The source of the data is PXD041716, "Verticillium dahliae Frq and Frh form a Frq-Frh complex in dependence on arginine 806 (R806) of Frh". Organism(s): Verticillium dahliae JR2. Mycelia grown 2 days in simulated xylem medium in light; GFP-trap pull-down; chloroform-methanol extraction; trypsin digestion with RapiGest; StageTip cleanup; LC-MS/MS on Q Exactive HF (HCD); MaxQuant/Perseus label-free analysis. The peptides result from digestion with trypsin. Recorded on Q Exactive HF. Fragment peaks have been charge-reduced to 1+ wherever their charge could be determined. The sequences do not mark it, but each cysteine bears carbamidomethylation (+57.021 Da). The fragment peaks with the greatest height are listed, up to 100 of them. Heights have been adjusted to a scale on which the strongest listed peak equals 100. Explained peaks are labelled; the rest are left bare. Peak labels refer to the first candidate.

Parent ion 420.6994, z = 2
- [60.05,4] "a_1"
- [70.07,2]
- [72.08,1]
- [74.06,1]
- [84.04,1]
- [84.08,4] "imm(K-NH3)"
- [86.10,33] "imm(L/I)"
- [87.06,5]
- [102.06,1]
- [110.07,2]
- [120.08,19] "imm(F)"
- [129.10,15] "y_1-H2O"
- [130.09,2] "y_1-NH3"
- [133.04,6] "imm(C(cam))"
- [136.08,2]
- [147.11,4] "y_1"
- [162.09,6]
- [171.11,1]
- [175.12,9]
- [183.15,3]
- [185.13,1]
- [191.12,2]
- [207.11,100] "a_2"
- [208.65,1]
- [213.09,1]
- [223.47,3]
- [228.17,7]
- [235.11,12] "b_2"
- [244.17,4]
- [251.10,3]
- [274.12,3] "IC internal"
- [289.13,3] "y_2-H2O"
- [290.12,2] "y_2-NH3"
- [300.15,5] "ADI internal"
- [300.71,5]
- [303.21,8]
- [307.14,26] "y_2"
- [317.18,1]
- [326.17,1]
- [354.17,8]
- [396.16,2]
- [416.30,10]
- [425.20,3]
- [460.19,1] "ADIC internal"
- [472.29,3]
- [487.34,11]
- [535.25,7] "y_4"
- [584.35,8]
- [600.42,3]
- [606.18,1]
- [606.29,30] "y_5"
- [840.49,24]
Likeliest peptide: SFADICK (prob. 0.95)
Modified residues: only the fixed ones; Molecular formula: C36H57N9O12S; Precursor error: -0.6 ppm; Share of listed intensity explained: 66%; Bond coverage: 4 of 6